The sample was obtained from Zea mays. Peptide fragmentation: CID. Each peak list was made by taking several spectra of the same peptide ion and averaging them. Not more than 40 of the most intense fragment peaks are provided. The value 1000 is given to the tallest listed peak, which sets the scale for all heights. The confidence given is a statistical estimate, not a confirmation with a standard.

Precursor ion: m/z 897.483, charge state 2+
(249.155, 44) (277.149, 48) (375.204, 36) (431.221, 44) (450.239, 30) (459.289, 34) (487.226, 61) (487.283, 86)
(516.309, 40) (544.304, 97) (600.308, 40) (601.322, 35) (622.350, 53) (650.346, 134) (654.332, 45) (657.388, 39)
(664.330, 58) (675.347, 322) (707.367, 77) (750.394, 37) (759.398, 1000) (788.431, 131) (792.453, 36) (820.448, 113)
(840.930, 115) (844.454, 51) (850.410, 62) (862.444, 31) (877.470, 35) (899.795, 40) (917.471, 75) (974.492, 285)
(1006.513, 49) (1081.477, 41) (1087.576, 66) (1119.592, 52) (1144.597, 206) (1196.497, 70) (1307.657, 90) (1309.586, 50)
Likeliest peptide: IYPLYGLGELPQGFAR
Assignment confidence: secure, 99%
PTMs: none
Calculated mass: 1792.9512 Da
Intensity explained: 85%
Cleavages seen: 10 of 15
Identified fragments:
(249.155, 44)(a2) (277.149, 48)(b2) (375.204, 36)(y3-H2O) (431.221, 44)(int. PLYG) (450.239, 30)(y4) (459.289, 34)(a4) (487.226, 61)(unassigned) (487.283, 86)(b4)
(516.309, 40)(unassigned) (544.304, 97)(int. PLYGL) (600.308, 40)(unassigned) (601.322, 35)(int. PLYGLG) (622.350, 53)(a5) (650.346, 134)(b5) (654.332, 45)(y12^2+) (657.388, 39)(unassigned)
(664.330, 58)(unassigned) (675.347, 322)(y6) (707.367, 77)(b6) (750.394, 37)(y14-H2O^2+) (759.398, 1000)(y14^2+) (788.431, 131)(y7) (792.453, 36)(a7) (820.448, 113)(b7)
(840.930, 115)(y15^2+) (844.454, 51)(unassigned) (850.410, 62)(unassigned) (862.444, 31)(unassigned) (877.470, 35)(b8) (899.795, 40)(unassigned) (917.471, 75)(y8) (974.492, 285)(y9)
(1006.513, 49)(b9) (1081.477, 41)(unassigned) (1087.576, 66)(y10) (1119.592, 52)(b10) (1144.597, 206)(y11) (1196.497, 70)(unassigned) (1307.657, 90)(y12) (1309.586, 50)(unassigned)